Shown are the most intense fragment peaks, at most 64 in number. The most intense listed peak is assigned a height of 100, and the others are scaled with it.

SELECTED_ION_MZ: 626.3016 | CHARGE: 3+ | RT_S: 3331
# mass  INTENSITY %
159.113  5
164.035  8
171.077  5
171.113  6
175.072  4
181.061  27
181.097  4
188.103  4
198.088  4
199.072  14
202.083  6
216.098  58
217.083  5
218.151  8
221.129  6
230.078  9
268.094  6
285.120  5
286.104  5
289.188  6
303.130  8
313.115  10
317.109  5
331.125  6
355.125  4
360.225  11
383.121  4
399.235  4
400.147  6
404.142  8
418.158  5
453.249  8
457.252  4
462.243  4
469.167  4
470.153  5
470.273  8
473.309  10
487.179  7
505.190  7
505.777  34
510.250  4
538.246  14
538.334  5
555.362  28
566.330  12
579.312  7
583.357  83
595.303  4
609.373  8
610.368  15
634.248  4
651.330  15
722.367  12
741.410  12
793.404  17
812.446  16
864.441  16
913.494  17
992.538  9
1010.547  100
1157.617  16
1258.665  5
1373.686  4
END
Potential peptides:
- SQSSNDTFPTAMHIAAAK | 0.99
Chemical formula: C79H125N23O28S; Mass error: +2.4 ppm; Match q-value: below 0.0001; Source protein: Fumarate hydratase, mitochondrial (fh, Q7SX99); Residues: 183-200; Residues whose order the peaks leave open: S1-Q2, S4-N5, A17-K18
Peak assignments: [(218.151, "y2+ +AK"), (289.188, "y3+ +A"), (360.225, "y4+ +A"), (473.309, "y5+ +I"), (610.368, "y6+ +H"), (741.410, "y7+ +M"), (812.446, "y8+ +A"), (913.494, "y9+ +T"), (457.252, "y9++"), (1010.547, "y10+ +P"), (505.777, "y10++"), (1157.617, "y11+ +F"), (579.312, "y11++"), (1258.665, "y12+ +T"), (1373.686, "y13+ +D"), (216.098, "b2+ +SQ"), (303.130, "b3+ +S"), (992.538, "y10-H2O+"), (198.088, "b2-H2O+"), (199.072, "b2-NH3+"), (285.120, "b3-H2O+"), (286.104, "b3-NH3+"), (487.179, "b5-NH3+"), (188.103, "a2+"), (175.072, "internal SS"), (202.083, "internal SN"), (217.083, "internal DT"), (230.078, "internal ND"), (313.115, "internal NDT-H2O"), (317.109, "internal SND"), (331.125, "internal NDT"), (404.142, "internal SSND"), (418.158, "internal SNDT"), (538.246, "internal PTAMH"), (651.330, "internal PTAMHI")]

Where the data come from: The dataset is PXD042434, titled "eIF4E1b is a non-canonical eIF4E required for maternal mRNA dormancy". Taxonomy: Danio rerio. Proteolysis: trypsin. Spectra were acquired by HCD fragmentation.